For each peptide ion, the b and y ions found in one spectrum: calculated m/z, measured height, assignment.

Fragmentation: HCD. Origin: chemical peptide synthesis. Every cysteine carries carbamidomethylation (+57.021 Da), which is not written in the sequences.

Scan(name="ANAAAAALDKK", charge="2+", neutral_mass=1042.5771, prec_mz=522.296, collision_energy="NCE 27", ms2=[
    (716.430, 100, "y7"),
    (186.087, 81, "b2"),
    (257.124, 80, "b3"),
    (787.467, 69, "y8"),
    (645.393, 61, "y6"),
    (858.504, 56, "y9"),
    (429.756, 44, "y9++"),
    (275.208, 40, "y2"),
    (486.777, 34, "y10++"),
    (328.162, 31, "b4"),
    (574.356, 28, "y5"),
    (399.199, 16, "b5"),
    (503.319, 13, "y4"),
    (390.235, 10, "y3"),
    (147.113, 9, "y1"),
    (470.236, 8, "b6"),
    (769.384, 6, "b9"),
    (394.237, 5, "y8++"),
    (541.273, 5, "b7"),
    (358.719, 4, "y7++"),
    (654.357, 3, "b8"),
    (972.547, 1, "y10")
])

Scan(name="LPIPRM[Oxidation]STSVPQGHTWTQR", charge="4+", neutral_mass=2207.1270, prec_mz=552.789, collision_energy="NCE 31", ms2=[
    (628.976, 100, "y16+++"),
    (555.776, 74, "y9++"),
    (699.350, 56, "y12++"),
    (699.022, 42, "y18+++"),
    (211.144, 38, "b2"),
    (691.352, 25, "y5"),
    (666.671, 21, "y17+++"),
    (1110.544, 21, "y9"),
    (590.305, 16, "y4"),
    (885.433, 16, "y7"),
    (175.119, 10, "y1"),
    (602.310, 8, "b16+++"),
    (404.225, 6, "y3"),
    (414.709, 6, "y6++"),
    (828.411, 6, "y6"),
    (370.853, 5, "y9+++"),
    (443.220, 5, "y7++"),
    (648.826, 4, "y11++"),
    (1013.491, 4, "y8"),
    (324.228, 1, "b3"),
    (605.310, 1, "y10++"),
    (942.960, 1, "y16++")
])

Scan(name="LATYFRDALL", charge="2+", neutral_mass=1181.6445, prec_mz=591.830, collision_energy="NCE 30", ms2=[
    (998.531, 100, "y8"),
    (185.128, 61, "b2"),
    (734.420, 59, "y6"),
    (897.483, 48, "y7"),
    (938.473, 44, "b8"),
    (1051.557, 37, "b9"),
    (1069.568, 35, "y9"),
    (132.102, 29, "y1"),
    (867.436, 23, "b7"),
    (286.176, 18, "b3"),
    (526.282, 15, "b9++"),
    (245.186, 14, "y2"),
    (587.351, 10, "y5"),
    (434.222, 6, "b7++")
])